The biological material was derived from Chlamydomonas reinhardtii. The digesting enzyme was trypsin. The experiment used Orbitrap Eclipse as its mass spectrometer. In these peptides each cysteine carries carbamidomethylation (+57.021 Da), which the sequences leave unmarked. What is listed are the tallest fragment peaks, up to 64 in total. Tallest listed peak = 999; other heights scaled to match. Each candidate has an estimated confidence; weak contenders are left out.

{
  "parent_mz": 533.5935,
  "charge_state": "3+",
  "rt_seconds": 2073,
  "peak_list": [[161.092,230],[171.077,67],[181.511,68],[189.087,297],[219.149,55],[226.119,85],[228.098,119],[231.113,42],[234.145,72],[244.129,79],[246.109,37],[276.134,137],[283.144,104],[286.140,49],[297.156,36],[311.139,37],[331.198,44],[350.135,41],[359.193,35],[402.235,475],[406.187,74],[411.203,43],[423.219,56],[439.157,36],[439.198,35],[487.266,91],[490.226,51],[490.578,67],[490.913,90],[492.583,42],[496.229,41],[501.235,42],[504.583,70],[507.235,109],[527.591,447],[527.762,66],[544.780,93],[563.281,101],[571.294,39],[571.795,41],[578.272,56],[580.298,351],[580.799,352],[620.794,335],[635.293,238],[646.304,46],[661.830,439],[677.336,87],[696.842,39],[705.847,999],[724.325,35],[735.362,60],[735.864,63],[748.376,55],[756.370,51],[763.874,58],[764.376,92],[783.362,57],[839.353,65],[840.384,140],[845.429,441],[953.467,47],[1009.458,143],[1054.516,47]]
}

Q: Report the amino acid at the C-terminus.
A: K, lysine.

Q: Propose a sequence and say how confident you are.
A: STGLDATLGHEDPASK
ID confidence: 0.99

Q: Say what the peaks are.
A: 705.847 [y14++]; 402.235 [y4]; 527.591 [precursor-H2O+++]; 620.794 [y12++]; 189.087 [b2]; 161.092 [a2]; 840.384 [y8]; 228.098 [b3-H2O]; 563.281 [y11++]; 677.336 [y13++]; 234.145 [y2]; 504.583 [y15+++]; 171.077 [b2-H2O]; 527.762 [y10++]; 783.362 [y7]; 756.370 [y15++]; 286.140 [int(GLD)]; 953.467 [b10]; 1054.516 [y10]; 646.304 [b7]; 331.198 [a4]; 696.842 [y14-H2O++]; 246.109 [b3]; 439.157 [int(GHED)]; 359.193 [b4]
Looks chimeric with: AGFYADKPIGATACR, charge 3, m/z 533.26; its peaks: 276.134 [b3]; 406.187 [y3]; 439.198 [b4]; 507.235 [y4]; 578.272 [y5]; 635.293 [y6]; 748.376 [y7]; 845.429 [y8]